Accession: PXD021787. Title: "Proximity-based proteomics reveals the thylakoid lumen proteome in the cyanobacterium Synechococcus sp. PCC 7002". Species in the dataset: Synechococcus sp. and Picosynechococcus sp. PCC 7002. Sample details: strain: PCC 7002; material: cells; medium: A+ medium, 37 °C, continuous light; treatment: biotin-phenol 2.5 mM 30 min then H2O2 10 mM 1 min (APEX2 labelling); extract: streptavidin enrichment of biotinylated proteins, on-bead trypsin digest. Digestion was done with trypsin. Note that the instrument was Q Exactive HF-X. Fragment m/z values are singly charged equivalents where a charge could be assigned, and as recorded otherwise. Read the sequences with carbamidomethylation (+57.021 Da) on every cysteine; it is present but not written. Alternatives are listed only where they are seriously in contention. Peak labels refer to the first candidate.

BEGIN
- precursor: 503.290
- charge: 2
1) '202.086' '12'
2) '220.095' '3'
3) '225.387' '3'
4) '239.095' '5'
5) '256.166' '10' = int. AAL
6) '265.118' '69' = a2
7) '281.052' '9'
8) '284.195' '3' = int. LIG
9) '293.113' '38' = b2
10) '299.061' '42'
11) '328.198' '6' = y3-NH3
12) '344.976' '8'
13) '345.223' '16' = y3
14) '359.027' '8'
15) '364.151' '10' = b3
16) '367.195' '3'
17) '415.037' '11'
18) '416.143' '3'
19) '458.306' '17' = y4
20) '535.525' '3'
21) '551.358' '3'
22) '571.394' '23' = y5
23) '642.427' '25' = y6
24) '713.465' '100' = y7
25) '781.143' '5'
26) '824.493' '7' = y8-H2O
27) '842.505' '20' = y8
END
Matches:
1) YEAALIGLR | 0.99
Modifications: none; Chemical formula: C46H76N12O13; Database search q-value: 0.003